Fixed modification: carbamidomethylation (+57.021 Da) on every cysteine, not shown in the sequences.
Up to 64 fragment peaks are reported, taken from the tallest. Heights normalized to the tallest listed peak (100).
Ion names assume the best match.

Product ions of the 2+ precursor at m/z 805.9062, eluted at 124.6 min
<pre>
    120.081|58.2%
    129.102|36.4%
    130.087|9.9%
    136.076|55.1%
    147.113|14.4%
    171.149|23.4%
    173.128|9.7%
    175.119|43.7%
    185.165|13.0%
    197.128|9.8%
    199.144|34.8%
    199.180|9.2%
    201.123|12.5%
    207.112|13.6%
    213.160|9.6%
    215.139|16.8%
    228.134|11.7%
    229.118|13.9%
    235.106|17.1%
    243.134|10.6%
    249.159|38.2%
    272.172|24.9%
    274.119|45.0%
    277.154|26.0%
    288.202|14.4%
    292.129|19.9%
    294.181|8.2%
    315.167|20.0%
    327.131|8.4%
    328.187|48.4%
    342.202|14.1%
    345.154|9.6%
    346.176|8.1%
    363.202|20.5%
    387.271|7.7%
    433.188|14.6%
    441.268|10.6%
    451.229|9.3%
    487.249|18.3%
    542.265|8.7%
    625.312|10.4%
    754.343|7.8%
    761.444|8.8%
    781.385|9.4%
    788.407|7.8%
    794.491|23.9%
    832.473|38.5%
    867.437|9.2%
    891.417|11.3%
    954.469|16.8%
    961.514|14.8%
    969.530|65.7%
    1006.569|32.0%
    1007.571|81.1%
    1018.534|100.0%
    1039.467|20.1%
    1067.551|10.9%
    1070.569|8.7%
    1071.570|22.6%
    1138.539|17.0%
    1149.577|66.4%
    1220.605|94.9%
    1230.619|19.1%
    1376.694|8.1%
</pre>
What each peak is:
* 175.119 = y1
* 288.202 = y2
* 387.271 = y3
* 761.444 = y6
* 832.473 = y7
* 961.514 = y8
* 1018.534 = y9
* 1149.577 = y10
* 1220.605 = y11
* 1376.694 = y13
* 235.106 = b2
* 292.129 = b3
* 274.119 = b3-18
* 207.112 = a2
* 228.134 = internal-GVA
* 315.167 = internal-SGVA
* 120.081 = immonium F
ID: FSGVAMGEACTIVLR [near certain]
Theoretical neutral mass: 1609.7956 Da
Error: +1.4 ppm
Share of listed intensity explained: 39%
Bond coverage: 11 of 14
Organism: Schistosoma mansoni
Order not fixed by the main ion series: F1-S2, C10-I12

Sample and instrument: Source species: Schistosoma mansoni. Sample conditions: material: male head; time: adult, 45 days after mouse infection; sex: male. The protease here was trypsin.